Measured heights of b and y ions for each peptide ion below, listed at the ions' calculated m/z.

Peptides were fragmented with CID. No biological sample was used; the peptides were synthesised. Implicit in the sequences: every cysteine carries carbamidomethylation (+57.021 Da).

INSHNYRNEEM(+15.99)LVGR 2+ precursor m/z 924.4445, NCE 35
- 315.166;11 b3
- 331.209;73 y3
- 443.220;42 b7^2+
- 444.293;118 y4
- 452.225;55 b4
- 482.232;28 y8^2+
- 500.241;8 b8^2+
- 560.282;62 y9^2+
- 566.268;169 b5
- 591.328;411 y5
- 629.284;75 b10^2+
- 698.836;108 y11^2+
- 702.802;312 b11^2+
- 720.371;378 y6
- 729.331;162 b6
- 759.344;415 b12^2+
- 767.365;196 y12^2+
- 808.878;548 b13^2+
- 810.881;232 y13^2+
- 837.389;275 b14^2+
- 849.413;551 y7
- 885.433;461 b7
- 963.456;185 y8
- 999.476;116 b8
- 1119.557;51 y9
- 1128.518;691 b9
- 1257.561;1000 b10
- 1282.621;37 y10
- 1404.596;52 b11
- 1517.680;19 b12
- 1616.749;15 b13
- 1673.770;129 b14

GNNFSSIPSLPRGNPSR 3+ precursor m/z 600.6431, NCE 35
- 172.072;3 b2
- 180.106;2 y3^2+
- 262.151;7 y2
- 286.115;11 b3
- 359.204;24 y3
- 392.215;50 y7^2+
- 433.183;128 b4
- 520.215;28 b5
- 530.268;14 y5
- 540.799;785 y10^2+
- 640.857;209 y12^2+
- 664.341;4 b13^2+
- 684.373;1000 y13^2+
- 686.369;39 y6
- 720.331;79 b7
- 721.363;23 b14^2+
- 757.907;267 y14^2+
- 783.422;6 y7
- 817.384;11 b8
- 904.416;3 b9
- 1017.500;27 b10

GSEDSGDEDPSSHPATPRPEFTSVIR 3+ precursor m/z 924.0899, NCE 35
- 274.103;1 b3
- 288.179;1 y5^2+
- 288.203;1 y2
- 387.271;5 y3
- 389.130;6 b4
- 426.235;1 y7^2+
- 474.303;3 y4
- 476.162;13 b5
- 533.184;5 b6
- 575.351;9 y5
- 601.338;88 y10^2+
- 648.211;29 b7
- 651.862;77 y11^2+
- 687.380;37 y12^2+
- 699.258;17 b14^2+
- 722.420;35 y6
- 735.907;528 y13^2+
- 777.253;33 b8
- 785.300;13 b16^2+
- 804.436;123 y14^2+
- 847.952;77 y15^2+
- 851.462;10 y7
- 891.468;114 y16^2+
- 892.280;241 b9
- 911.877;54 b18^2+
- 939.995;1000 y17^2+
- 948.515;31 y8
- 960.404;12 b19^2+
- 989.333;27 b10
- 997.508;164 y18^2+
- 1062.029;117 y19^2+
- 1076.365;8 b11
- 1098.459;7 b21^2+
- 1104.616;13 y9
- 1119.543;51 y20^2+
- 1148.054;91 y21^2+
- 1148.983;36 b22^2+
- 1163.397;22 b12
- 1191.570;51 y22^2+
- 1192.499;27 b23^2+
- 1201.669;3 y10
- 1242.033;12 b24^2+
- 1249.083;12 y23^2+
- 1298.575;14 b25^2+
- 1300.456;130 b13
- 1302.716;1 y11
- 1313.604;4 y24^2+
- 1373.754;3 y12
- 1397.509;8 b14
- 1468.546;10 b15
- 1470.806;1 y13
- 1569.594;11 b16
- 1607.865;1 y14
- 1822.747;1 b18

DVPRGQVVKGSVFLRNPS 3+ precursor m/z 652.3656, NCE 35
- 203.103;57 y2
- 215.103;19 b2
- 237.127;4 y4^2+
- 263.143;2 b5^2+
- 312.155;6 b3
- 317.146;20 y3
- 327.172;19 b6^2+
- 367.203;25 y6^2+
- 376.706;41 b7^2+
- 426.240;38 b8^2+
- 460.253;7 y8^2+
- 468.257;39 b4
- 473.247;211 y4
- 488.764;23 y9^2+
- 490.288;13 b9^2+
- 518.799;251 b10^2+
- 525.278;27 b5
- 552.812;424 y10^2+
- 562.315;124 b11^2+
- 586.331;404 y5
- 602.346;124 y11^2+
- 611.849;172 b12^2+
- 653.337;2 b6
- 685.383;41 b13^2+
- 733.399;896 y6
- 741.925;46 b14^2+
- 744.420;52 y14^2+
- 752.405;425 b7
- 819.976;305 b15^2+
- 822.471;44 y15^2+
- 832.468;286 y7
- 851.473;1000 b8
- 870.997;275 y16^2+
- 876.997;486 b16^2+
- 919.500;266 y8
- 920.531;183 y17^2+
- 925.523;30 b17^2+
- 976.521;955 y9
- 979.568;186 b9
- 1036.590;5 b10
- 1104.616;148 y10
- 1123.622;2 b11
- 1203.684;16 y11
- 1222.690;1 b12
- 1369.759;1 b13
- 1482.843;1 b14
- 1487.833;1 y14

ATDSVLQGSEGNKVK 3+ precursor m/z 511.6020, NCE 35
- 147.113;1 y1
- 173.092;44 b2
- 246.181;1 y2
- 273.174;2 y5^2+
- 288.119;7 b3
- 337.695;1 y6^2+
- 374.276;1 y3
- 375.151;7 b4
- 381.211;1 y7^2+
- 409.722;10 y8^2+
- 473.751;34 y9^2+
- 474.219;34 b5
- 488.319;26 y4
- 530.293;126 y10^2+
- 545.341;3 y5
- 579.828;43 y11^2+
- 587.304;3 b6
- 623.344;82 y12^2+
- 644.312;1 b13^2+
- 674.383;4 y6
- 680.857;1000 y13^2+
- 693.847;2 b14^2+
- 715.362;2 b7
- 731.381;102 y14^2+
- 761.415;1 y7
- 772.384;1 b8
- 818.437;4 y8
- 859.416;1 b9
- 946.495;1 y9
- 988.458;1 b10
- 1059.579;1 y10
- 1159.523;1 b12

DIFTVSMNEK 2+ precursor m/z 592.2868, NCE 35
- 229.118;153 b2
- 276.155;21 y2
- 354.173;3 y6^2+
- 376.187;127 b3
- 390.198;123 y3
- 477.234;185 b4
- 478.231;495 y8^2+
- 521.239;170 y4
- 534.773;27 y9^2+
- 576.303;263 b5
- 608.271;1000 y5
- 663.335;94 b6
- 707.339;315 y6
- 794.375;30 b7
- 808.387;424 y7
- 908.418;22 b8
- 955.455;681 y8
- 1037.461;27 b9
- 1068.539;1 y9

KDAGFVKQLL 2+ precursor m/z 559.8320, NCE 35
- 244.129;256 b2
- 245.186;206 y2
- 260.132;18 b5^2+
- 309.666;3 b6^2+
- 315.166;80 b3
- 372.188;46 b4
- 373.245;112 y3
- 374.242;21 y6^2+
- 402.753;4 y7^2+
- 437.743;168 b8^2+
- 494.285;1000 b9^2+
- 501.340;401 y4
- 519.256;309 b5
- 600.408;310 y5
- 618.325;797 b6
- 746.420;554 b7
- 747.476;232 y6
- 804.498;118 y7
- 874.478;220 b8
- 875.535;512 y8
- 987.562;33 b9
- 990.562;398 y9

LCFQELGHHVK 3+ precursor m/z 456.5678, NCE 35
- 147.113;13 y1
- 246.181;61 y2
- 260.653;14 y4^2+
- 274.122;192 b2
- 289.164;17 y5^2+
- 345.706;88 y6^2+
- 383.240;30 y3
- 410.227;17 y7^2+
- 421.190;17 b3
- 474.257;38 y8^2+
- 493.232;8 b8^2+
- 520.299;26 y4
- 547.791;1000 y9^2+
- 561.761;56 b9^2+
- 577.320;92 y5
- 611.295;71 b10^2+
- 627.806;752 y10^2+
- 678.292;66 b5
- 690.405;28 y6
- 791.376;2 b6
- 819.447;38 y7
- 848.397;1 b7
- 947.506;4 y8
- 985.456;1 b8
- 1094.574;1 y9
- 1122.515;3 b9

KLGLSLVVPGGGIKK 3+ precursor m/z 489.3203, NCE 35
- 147.113;49 y1
- 150.108;4 b3^2+
- 206.650;6 b4^2+
- 223.160;24 y4^2+
- 242.186;53 b2
- 250.166;11 b5^2+
- 251.671;4 y5^2+
- 275.208;36 y2
- 280.182;21 y6^2+
- 299.208;13 b3
- 328.708;1000 y7^2+
- 356.242;92 b7^2+
- 378.242;132 y8^2+
- 388.292;54 y3
- 405.776;87 b8^2+
- 412.292;104 b4
- 445.313;139 y4
- 454.302;125 b9^2+
- 482.813;656 b10^2+
- 484.319;24 y10^2+
- 499.324;35 b5
- 502.335;47 y5
- 511.324;27 b11^2+
- 527.835;35 y11^2+
- 539.835;33 b12^2+
- 559.356;91 y6
- 584.377;155 y12^2+
- 596.377;77 b13^2+
- 612.408;166 b6
- 612.887;298 y13^2+
- 656.409;736 y7
- 660.424;216 b14^2+
- 669.429;579 y14^2+
- 711.476;457 b7
- 755.477;60 y8
- 810.545;360 b8
- 907.598;13 b9
- 964.619;3 b10
- 1054.662;3 y11
- 1078.662;2 b12
- 1191.746;14 b13